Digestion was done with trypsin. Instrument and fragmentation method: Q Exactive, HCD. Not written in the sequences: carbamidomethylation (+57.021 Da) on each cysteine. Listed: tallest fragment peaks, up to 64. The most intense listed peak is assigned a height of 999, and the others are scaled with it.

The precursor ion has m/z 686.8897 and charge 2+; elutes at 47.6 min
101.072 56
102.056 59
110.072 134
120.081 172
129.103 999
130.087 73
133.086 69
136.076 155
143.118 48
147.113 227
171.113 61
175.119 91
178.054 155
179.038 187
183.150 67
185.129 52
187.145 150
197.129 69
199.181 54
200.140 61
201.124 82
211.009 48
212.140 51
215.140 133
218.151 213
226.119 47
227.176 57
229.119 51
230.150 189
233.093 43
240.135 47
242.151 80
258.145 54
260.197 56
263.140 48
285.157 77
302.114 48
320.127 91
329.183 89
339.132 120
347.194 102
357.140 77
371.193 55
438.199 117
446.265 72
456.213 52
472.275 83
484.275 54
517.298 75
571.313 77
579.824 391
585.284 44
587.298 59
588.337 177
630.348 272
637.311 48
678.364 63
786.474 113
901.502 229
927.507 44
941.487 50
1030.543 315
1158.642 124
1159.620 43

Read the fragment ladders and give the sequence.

With m/z 686.8897 and charge 2+, the precursor has a neutral mass of 1371.765 Da.

y ions read from the C-terminal end; the starting point is water plus a proton (19.018):
y1 147.113: +128.095 = K
y2 218.151: +71.038 = A
y3 347.194: +129.043 = E
y4 446.265: +99.071 = V
y5 517.298: +71.033 = A
y6 588.337: +71.039 = A
y8 786.474: +198.137 = a mass that would fit V + V
y9 901.502: +115.028 = D
y10 1030.543: +129.041 = E
y11 1158.642: +128.099 = K
Subtracting the last y ion from MH+: 214.13 = a gap (could be L/I + T, in either order)

In the b series, reading runs from the N-terminus and begins at a proton (1.007):
b2 215.140: +214.133 = a gap (could be L/I + T, in either order)
b4 472.275: +257.135 = a gap (could be A + W, or E + K, or R + T, in either order)

Reading, N- to C-terminus: {214.133}KED{198.137}AAVEAK (unresolved stretches are given as masses).

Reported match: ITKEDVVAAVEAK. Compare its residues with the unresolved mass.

- IT: calculated 214.132, observed 214.133
- VV: calculated 198.137, observed 198.137
The peptide's calculated mass is 1371.761 Da.

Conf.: 99%
Peak annotations:
y1-H2O 129.103
y11 2+ 579.824
y10 1030.543
y12 2+ 630.348
y9 901.502
y1 147.113
y2 218.151
int. TK 230.150
y6 588.337
a2 187.145
b2 215.140
y11 1158.642
y8 786.474
y3 347.194
y3-H2O 329.183
b4 472.275
y2-NH3 201.124
int. VAA 242.151
y6-NH3 571.313
y5 517.298
y1-NH3 130.087
y4 446.265
b2-H2O 197.129
y2-H2O 200.140
int. VA 171.113
Imm-E 102.056
int. AAVE 371.193
int. KE 258.145
int. VE 229.119
int. TK-H2O 212.140
int. VA-CO 143.118
int. KE-H2O 240.135